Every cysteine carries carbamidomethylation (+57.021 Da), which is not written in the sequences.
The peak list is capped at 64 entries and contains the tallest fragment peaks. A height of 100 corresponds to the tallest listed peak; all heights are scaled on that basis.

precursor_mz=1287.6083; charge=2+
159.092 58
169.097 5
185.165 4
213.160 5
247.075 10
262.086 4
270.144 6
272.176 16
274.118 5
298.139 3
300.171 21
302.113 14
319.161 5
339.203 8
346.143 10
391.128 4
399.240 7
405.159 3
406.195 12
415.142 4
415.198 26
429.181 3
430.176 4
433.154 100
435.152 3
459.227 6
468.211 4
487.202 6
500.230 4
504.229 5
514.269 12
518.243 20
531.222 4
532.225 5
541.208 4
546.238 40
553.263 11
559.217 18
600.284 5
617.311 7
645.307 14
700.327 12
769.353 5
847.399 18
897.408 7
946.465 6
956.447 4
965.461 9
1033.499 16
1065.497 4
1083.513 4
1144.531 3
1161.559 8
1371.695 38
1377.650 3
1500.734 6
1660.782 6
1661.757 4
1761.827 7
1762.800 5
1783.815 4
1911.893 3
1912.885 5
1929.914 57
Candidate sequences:
1. MDWLVPATCEPIQSVFFFSGDK, 99%
Modified residues: only the fixed ones
Theoretical neutral mass: 2573.1971 Da
Matched intensity: 87%
Bonds covered: 16 of 21
Residues the ladder does not order: M1-D2, P6-A7, P11-I12, G20-K22
Peaks accounted for: 433.15 [b3]; 159.09 [imm. W]; 1929.91 [y17]; 546.24 [b4]; 1371.70 [y12]; 415.20 [DWL internal]; 300.17 [WL internal]; 518.24 [a4]; 847.40 [y7]; 559.22 [PATCE internal]; 272.18 [WL-28 internal]; 1033.50 [y9]; 645.31 [b5]; 302.11 [DW internal]; 700.33 [y6]; 514.27 [DWLV internal]; 406.20 [y4]; 553.26 [y5]; 247.08 [b2]; 965.46 [y17^2+]; 1161.56 [y10]; 339.20 [PIQ internal]; 617.31 [a5]; 399.24 [WLV internal]; 1761.83 [y15]; 1660.78 [y14]; 270.14 [PAT internal]; 1500.73 [y13]; 946.47 [y8]; 169.10 [PA internal]; 319.16 [y3]; 213.16 [LV internal]; 274.12 [DW-28 internal]; 1912.89 [y17-17]; 430.18 [PATC internal]; 391.13 [TCE internal]; 185.17 [LV-28 internal]; 956.45 [y17-18^2+]; 415.14 [b3-18]; 262.09 [TC internal]; 1911.89 [y17-18]; 1144.53 [y10-17]; 405.16 [a3]

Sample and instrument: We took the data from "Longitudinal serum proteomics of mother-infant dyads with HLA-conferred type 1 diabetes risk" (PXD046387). Taxon: Homo sapiens. The sample: material: serum; clinical group: HLA-conferred type 1 diabetes risk; time: time of delivery. The protease here was trypsin. MS instrument: Q Exactive HF | fragmentation: HCD.